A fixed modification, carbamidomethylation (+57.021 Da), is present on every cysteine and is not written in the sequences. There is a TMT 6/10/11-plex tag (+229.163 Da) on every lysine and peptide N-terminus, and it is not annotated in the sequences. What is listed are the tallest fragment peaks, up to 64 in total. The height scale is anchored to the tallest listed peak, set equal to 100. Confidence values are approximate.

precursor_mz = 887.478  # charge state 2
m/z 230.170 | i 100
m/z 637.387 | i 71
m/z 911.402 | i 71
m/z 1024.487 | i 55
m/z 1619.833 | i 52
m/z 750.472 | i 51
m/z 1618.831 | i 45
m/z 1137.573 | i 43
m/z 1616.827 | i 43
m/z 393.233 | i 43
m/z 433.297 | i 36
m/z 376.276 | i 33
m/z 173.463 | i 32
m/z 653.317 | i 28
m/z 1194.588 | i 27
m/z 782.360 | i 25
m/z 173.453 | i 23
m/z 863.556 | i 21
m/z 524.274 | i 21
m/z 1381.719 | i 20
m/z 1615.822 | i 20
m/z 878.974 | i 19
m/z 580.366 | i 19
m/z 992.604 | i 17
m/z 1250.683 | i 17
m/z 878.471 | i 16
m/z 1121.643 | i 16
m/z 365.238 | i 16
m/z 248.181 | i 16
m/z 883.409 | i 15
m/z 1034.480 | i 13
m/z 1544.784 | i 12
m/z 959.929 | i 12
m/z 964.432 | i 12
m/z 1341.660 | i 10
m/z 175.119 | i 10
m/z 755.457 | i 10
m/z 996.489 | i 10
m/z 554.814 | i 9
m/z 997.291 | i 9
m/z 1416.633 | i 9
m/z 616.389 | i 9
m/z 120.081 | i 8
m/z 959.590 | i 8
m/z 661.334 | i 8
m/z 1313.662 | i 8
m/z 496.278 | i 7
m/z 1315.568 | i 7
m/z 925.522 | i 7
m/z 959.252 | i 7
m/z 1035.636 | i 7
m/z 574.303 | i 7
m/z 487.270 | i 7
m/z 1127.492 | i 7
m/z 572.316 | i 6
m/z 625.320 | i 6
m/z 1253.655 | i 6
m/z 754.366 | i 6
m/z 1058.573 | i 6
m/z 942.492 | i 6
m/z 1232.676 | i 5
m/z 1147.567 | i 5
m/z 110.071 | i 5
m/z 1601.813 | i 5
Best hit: YMEEEILGFGK [99%]
Molecular formula: C76[13C]8H130N14[15N]2O23S
Share of listed intensity explained: 66%
Backbone bonds with an ion: 10 of 10
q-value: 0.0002
From protein: Acrosin-binding protein (ACRBP, Q8NEB7)
Location: 348-358
Order not shown by the fragments: none
Marked peaks: y1 376.276; y2 433.297; y3 580.366; y4 637.387; y5 750.472; y6 863.556; y7 992.604; y8 1121.643; y9 1250.683; y10 1381.719; b1 393.233; b2 524.274; b3 653.317; b4 782.360; b5 911.402; b6 1024.487; b7 1137.573; b8 1194.588; b9 1341.660; y9-H2O 1232.676; a1 365.238; a2 496.278; a3 625.320; a4 754.366; a5 883.409; a6 996.489; a9 1313.662; prec-H2O 2+ 878.471; prec-NH3 2+ 878.974; imm F 120.081; intact tag 230.170

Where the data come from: The specimen is from Homo sapiens. Sample conditions: material: sperm from semen; clinical group: normal. Proteolysis was carried out with trypsin. Instrument: Orbitrap Fusion, HCD.